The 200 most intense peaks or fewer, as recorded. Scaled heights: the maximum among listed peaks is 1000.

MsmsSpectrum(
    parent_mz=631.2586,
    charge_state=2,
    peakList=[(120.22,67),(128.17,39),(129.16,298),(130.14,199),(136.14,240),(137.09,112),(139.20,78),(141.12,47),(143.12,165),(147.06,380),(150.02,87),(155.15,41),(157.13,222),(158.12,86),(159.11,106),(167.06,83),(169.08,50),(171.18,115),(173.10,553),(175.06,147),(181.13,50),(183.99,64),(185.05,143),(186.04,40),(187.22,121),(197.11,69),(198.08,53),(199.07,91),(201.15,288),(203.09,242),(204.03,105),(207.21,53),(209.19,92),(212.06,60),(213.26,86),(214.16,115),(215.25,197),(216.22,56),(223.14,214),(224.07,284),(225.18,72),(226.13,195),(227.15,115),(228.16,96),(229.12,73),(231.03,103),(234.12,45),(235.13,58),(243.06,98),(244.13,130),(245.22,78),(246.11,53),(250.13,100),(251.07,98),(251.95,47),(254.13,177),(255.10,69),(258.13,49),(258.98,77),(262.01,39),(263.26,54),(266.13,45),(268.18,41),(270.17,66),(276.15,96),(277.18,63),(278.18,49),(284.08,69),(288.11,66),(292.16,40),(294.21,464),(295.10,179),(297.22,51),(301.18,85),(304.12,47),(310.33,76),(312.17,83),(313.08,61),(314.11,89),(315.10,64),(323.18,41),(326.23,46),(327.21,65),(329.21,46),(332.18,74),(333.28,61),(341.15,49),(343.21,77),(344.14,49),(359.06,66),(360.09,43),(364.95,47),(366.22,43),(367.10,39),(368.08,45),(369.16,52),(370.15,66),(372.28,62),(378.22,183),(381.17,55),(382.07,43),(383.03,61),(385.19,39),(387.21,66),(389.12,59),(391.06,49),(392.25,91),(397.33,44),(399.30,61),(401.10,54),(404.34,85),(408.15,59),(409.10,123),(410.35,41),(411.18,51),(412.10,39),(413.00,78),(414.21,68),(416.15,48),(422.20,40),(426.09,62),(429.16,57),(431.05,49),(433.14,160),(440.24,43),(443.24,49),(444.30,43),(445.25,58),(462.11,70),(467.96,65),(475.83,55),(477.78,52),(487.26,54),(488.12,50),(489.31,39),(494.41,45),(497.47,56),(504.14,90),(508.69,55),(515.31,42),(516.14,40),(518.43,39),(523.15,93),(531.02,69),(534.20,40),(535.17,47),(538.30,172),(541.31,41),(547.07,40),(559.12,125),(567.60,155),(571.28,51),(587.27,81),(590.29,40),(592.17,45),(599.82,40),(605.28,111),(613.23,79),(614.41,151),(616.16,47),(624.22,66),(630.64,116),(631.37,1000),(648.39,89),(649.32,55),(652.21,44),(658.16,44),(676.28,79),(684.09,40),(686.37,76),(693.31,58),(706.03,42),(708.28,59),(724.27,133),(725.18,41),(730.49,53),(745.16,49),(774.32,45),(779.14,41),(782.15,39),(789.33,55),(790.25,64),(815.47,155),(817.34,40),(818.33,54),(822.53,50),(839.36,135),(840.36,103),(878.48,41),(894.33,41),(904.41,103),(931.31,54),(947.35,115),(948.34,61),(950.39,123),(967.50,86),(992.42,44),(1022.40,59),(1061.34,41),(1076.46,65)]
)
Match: unknown
Precursor neutral mass: 1260.503 Da

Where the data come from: Sample species: Mus musculus. Run on Orbitrap Fusion Lumos. Fragment masses are of low resolution, good to about 0.5 m/z.